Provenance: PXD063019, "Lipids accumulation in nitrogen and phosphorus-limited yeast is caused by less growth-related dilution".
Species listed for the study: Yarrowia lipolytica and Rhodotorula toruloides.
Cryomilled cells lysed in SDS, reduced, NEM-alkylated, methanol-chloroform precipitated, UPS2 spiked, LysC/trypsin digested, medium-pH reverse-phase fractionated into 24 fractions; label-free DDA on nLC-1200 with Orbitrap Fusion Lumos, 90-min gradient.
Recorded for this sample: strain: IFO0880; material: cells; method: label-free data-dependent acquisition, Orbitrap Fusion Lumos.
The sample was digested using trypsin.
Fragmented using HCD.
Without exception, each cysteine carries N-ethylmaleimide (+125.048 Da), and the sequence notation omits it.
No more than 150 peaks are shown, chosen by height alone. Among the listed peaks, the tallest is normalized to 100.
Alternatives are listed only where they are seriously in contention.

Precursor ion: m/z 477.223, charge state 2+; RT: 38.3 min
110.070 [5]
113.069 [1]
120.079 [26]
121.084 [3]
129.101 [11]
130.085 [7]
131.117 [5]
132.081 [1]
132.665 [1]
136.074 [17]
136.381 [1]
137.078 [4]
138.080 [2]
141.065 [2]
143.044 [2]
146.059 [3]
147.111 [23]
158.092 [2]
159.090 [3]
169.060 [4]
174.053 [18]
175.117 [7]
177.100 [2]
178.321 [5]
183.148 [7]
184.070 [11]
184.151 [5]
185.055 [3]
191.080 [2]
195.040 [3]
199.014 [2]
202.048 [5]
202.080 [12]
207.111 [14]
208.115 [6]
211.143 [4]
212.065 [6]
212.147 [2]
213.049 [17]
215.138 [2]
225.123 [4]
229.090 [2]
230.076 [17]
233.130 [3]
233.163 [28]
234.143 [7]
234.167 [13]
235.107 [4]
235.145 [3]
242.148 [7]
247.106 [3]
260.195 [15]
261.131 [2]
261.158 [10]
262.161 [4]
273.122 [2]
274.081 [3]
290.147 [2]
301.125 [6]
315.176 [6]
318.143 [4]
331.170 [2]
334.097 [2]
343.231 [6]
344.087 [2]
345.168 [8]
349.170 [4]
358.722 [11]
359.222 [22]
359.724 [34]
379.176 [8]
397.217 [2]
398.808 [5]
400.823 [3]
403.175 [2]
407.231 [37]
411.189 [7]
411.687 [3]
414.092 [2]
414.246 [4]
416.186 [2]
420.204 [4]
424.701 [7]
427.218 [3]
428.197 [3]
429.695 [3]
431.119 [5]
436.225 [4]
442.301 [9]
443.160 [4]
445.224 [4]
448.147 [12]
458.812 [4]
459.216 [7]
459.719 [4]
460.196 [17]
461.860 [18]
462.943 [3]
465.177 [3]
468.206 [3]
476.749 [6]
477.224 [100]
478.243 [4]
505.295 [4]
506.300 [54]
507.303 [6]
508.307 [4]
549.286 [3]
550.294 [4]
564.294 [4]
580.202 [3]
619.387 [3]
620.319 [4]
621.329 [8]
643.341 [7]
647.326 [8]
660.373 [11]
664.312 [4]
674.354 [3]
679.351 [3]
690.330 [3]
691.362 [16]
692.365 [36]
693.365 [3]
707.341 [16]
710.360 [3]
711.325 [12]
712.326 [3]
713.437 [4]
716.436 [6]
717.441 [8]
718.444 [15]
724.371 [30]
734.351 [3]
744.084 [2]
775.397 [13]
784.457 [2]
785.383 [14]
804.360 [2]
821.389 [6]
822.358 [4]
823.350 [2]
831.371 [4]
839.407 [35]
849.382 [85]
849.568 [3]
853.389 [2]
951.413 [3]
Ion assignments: y1 +K = 147.111, y2 +I = 260.195, y3 +M[Oxidation] = 407.231, y4 +V = 506.300, y5 +W[Dioxidation] = 724.371, y6 +D = 839.407, y6^2 = 420.204, b2 +ND = 230.076, b3 +W[Dioxidation] = 448.147, y1-18 = 129.101, y1-17 = 130.085, y3-64 = 343.231, y4-64 = 442.301, y5-64 = 660.373, y5-17 = 707.341, y6-64 = 775.397, y6-18 = 821.389, y6-17 = 822.358, y6-18^2 = 411.189, b2-18 = 212.065, b2-17 = 213.049, b3-17 = 431.119, a2 = 202.080, prec-64^2 = 445.224, prec^2 = 477.224, internal W[Dioxidation]VM[Oxidation] = 465.177, internal DW[Dioxidation]VM[Oxidation] = 580.202, imm(W) = 159.090, y6-18^2+i = 411.687, y4+i = 507.303
Match: NDW[Dioxidation]VM[Oxidation]IK
ID confidence: 90%
Formula: C41H64N10O14S | Intensity explained: 38% | Bonds covered: 6 of 6 | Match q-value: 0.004 | Neutral mass: 952.431 Da